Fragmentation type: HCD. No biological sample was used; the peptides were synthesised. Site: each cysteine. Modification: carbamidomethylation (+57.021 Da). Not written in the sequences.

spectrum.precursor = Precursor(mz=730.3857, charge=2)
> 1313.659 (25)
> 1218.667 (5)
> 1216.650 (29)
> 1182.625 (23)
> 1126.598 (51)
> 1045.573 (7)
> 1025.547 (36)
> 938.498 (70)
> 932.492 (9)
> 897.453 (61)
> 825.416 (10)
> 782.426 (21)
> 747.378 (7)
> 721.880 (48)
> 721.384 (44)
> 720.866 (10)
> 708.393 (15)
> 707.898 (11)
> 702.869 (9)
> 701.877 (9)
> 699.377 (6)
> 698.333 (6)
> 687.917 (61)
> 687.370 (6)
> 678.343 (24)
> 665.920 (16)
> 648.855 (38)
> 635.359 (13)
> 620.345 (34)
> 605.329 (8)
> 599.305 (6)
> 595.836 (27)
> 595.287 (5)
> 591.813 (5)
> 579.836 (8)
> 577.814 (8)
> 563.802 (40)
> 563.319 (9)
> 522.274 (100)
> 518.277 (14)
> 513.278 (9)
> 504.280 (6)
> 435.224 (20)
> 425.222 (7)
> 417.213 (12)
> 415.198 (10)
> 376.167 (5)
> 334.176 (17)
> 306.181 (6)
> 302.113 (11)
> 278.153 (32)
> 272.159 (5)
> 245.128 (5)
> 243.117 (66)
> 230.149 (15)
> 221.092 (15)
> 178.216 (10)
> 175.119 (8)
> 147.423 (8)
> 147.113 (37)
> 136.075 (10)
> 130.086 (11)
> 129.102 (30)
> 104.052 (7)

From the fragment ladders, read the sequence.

Charge 2+ and m/z 730.3857 put the neutral mass of the precursor at 1458.757 Da.

y series (read from the C-terminus; start 19.018, water plus a proton):
y1 147.113: +128.095 = K
y2 278.153: +131.040 = M
y3 425.222: +147.069 = F
y4 522.274: +97.052 = P
y5 635.359: +113.085 = L/I
y6 782.426: +147.067 = F
y7 897.453: +115.027 = D
y8 1025.547: +128.094 = K
y9 1126.598: +101.051 = T
From the last y ion to the intact peptide (MH+): 333.17 = a gap that could be F + W

b series, read from the N-terminus, beginning at a proton (1.007):
b2 221.092: +220.085 = a gap that could be G + Y
b3 334.176: +113.084 = L/I
b4 435.224: +101.048 = T
b5 563.319: +128.095 = K
b6 678.343: +115.024 = D
b7 825.416: +147.073 = F
b8 938.498: +113.082 = L/I
b10 1182.625: +244.127 = a gap that could be F + P, or L/I + M
b11 1313.659: +131.034 = M
Subtract the last b ion from the whole peptide (MH+, less water): 128.09 = K

That gives {220.085}LTKDFLPFMK; these steps do not settle the rest. Each L may be isoleucine.

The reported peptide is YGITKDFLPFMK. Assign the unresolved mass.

YG weighs 220.085, for the gap of 220.085.
Peptide mass: 1458.758 Da (calculated).

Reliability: high, 99%
Matched peaks: 147.11 y1 +K, 278.15 y2 +M, 425.22 y3 +F, 522.27 y4 +P, 635.36 y5 +L, 782.43 y6 +F, 897.45 y7 +D, 1025.55 y8 +K, 513.28 y8^2, 1126.60 y9 +T, 563.80 y9^2, 620.35 y10^2 +I, 648.86 y11^2 +G, 221.09 b2 +YG, 334.18 b3 +I, 435.22 b4 +T, 563.32 b5 +K, 678.34 b6 +D, 825.42 b7 +F, 938.50 b8 +L, 518.28 b9^2 +P, 1182.63 b10 +F, 591.81 b10^2, 1313.66 b11 +M, 129.10 y1-H2O, 130.09 y1-NH3, 417.21 b4-H2O, 306.18 a3, 721.38 precursor-H2O^2, 230.15 internal TK, 245.13 internal PF, 272.16 internal GIT, 376.17 internal PFM, 504.28 internal KDFL, 104.05 imm(M), 136.08 imm(Y), 721.88 precursor-H2O^2 iso1